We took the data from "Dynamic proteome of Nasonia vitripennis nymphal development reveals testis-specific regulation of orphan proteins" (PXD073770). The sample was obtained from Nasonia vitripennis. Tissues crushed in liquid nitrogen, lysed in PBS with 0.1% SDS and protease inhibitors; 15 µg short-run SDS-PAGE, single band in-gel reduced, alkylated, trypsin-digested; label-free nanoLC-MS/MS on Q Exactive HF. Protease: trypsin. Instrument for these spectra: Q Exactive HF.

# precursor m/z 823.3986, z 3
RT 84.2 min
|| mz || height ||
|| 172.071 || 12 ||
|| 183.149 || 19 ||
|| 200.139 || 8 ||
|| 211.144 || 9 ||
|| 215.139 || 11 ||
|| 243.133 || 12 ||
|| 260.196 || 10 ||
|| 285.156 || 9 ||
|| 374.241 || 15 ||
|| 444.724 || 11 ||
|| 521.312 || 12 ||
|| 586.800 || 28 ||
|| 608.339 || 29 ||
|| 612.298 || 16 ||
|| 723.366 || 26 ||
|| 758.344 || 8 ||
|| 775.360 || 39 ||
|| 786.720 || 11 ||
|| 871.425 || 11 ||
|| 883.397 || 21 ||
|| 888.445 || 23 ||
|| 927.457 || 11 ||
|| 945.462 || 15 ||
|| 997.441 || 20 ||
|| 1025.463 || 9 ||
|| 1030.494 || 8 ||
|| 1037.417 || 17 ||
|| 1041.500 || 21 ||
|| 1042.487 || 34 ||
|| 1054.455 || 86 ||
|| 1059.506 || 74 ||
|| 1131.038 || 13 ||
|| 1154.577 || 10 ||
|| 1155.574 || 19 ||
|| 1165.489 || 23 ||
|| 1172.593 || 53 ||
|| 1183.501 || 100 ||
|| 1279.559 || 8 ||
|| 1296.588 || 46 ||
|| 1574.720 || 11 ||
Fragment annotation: 1183.501 is y10, 1054.455 is y9, 1059.506 is b10, 1172.593 is b11, 1296.588 is y11, 775.360 is b7, 1042.487 is b10-NH3, 608.339 is y5, 723.366 is y6, 888.445 is b8, 1165.489 is y10-H2O, 1041.500 is b10-H2O, 883.397 is y7, 997.441 is y8, 1155.574 is b11-NH3, 612.298 is b6, 374.241 is y3, 945.462 is b9, 521.312 is y4, 172.071 is int(GN), 243.133 is int(IE), 215.139 is int(IE-CO), 927.457 is b9-H2O, 871.425 is b8-NH3, 260.196 is y2, 1154.577 is b11-H2O, 285.156 is int(GLN), 1279.559 is y11-NH3
Matches:
* TPEGLNYLGNIIEGNC(cam)DSFNIK: good, 95%
PTMs: carbamidomethylation on C16 | Error: +2.0 ppm | Matched intensity: 83% | Bond coverage: 15 of 21 | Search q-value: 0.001 | Order taken from the database: T1-N6, I21-K22